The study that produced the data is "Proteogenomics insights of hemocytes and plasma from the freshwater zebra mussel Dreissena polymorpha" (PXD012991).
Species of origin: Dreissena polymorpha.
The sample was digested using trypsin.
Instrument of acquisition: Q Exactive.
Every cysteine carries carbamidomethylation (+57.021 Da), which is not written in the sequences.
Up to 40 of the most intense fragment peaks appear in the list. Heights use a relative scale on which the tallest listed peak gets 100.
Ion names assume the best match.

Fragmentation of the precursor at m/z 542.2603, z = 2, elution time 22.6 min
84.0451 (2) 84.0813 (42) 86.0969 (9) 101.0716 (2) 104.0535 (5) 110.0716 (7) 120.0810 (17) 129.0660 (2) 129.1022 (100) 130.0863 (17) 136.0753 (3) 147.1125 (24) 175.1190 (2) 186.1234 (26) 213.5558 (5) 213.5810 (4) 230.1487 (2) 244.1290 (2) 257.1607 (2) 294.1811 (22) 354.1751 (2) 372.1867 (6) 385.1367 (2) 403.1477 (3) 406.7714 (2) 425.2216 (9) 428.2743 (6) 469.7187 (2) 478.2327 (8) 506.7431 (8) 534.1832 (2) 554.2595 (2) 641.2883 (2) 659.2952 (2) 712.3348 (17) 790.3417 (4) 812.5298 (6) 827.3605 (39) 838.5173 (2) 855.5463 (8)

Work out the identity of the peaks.
imm(E-H2O): 84.0451
imm(K-NH3): 84.0813
a2: 101.0716
imm(M): 104.0535
imm(F): 120.0810
b2: 129.0660
y1-H2O: 129.1022
y1-NH3: 130.0863
y1: 147.1125
GK internal: 186.1234
KD internal: 244.1290
b3: 257.1607
y2: 294.1811
b4-H2O: 354.1751
b4: 372.1867
DGTE internal: 403.1477
y3: 425.2216
y8-NH3++: 469.7187
y8++: 478.2327
y9++: 506.7431
y4: 554.2595
b7-H2O: 641.2883
b7: 659.2952
y6: 712.3348
b8: 790.3417
y7: 827.3605

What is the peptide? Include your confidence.
AGKDGTEMFK - 0.99

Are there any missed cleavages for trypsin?
Yes; the enzyme missed 1, after K3.

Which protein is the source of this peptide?
Cystatin domain-containing protein (DPMN_051146, A0A9D4CI23), residues 34 to 43.